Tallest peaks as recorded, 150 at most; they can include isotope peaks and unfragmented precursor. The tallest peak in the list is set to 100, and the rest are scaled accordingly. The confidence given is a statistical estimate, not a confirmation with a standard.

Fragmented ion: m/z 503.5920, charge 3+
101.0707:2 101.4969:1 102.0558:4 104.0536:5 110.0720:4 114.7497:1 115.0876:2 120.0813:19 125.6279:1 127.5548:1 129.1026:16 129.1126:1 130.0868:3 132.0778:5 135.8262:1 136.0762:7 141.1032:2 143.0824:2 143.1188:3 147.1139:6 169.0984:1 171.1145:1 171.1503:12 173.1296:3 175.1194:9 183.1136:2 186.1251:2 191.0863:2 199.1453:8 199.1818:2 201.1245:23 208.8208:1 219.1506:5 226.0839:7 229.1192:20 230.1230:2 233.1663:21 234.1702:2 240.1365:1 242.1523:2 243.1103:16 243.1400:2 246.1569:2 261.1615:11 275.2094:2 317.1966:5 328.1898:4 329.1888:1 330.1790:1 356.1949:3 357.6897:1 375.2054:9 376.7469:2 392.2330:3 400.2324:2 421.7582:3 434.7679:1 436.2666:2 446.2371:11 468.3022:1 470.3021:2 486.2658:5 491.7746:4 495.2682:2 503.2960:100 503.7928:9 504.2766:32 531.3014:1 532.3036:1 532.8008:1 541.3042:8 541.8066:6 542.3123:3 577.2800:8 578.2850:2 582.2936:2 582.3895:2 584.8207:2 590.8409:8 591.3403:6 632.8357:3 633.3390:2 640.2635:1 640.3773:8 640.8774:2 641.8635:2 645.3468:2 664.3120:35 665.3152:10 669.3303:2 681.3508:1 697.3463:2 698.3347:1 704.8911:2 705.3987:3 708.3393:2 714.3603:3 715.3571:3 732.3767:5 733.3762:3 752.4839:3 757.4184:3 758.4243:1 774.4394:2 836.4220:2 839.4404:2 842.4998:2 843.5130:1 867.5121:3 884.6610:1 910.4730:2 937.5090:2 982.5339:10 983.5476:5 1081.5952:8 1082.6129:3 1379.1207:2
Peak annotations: 664.3120 is y(6); 446.2371 is y(4); 665.3152 is y(6) isotope; 175.1194 is y(1); 577.2800 is y(5); 732.3767 is b(7); 104.0536 is imm. M; 317.1966 is y(3); 102.0558 is imm. E; 714.3603 is b(7)-H2O; 733.3762 is b(7) isotope; 715.3571 is b(7)-H2O isotope; 186.1251 is b(2); 246.1569 is y(2); 578.2850 is y(5) isotope; 645.3468 is b(6); 531.3014 is b(5); 169.0984 is b(2)-NH3; 357.6897 is b(7)-H2O 2+
Leading candidate: GKTMLNSISMEAAR
ID confidence: 99%
Elemental formula: C61H109N19O21S2 | Theoretical neutral mass: 1507.7487 Da | Precursor error: +3.6 ppm | Explained intensity: 17% | Bond coverage: 10 of 13 | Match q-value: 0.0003 | Neutral mass: 1507.754 Da | Order not shown by the fragments: G1-K2, T3-L5

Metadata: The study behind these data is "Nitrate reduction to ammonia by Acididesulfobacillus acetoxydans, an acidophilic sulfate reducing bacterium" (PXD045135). The sample analysed here came from Acididesulfobacillus acetoxydans. Experimental condition: strain: DSM 29876; material: cells; medium: anoxic basal medium with glycerol and yeast extract; time: mid-exponential phase; treatment: nitrate as electron acceptor (20 mM nitrate). Proteolytic enzyme: trypsin. Instrument: Orbitrap Exploris 480 (fragmentation by HCD).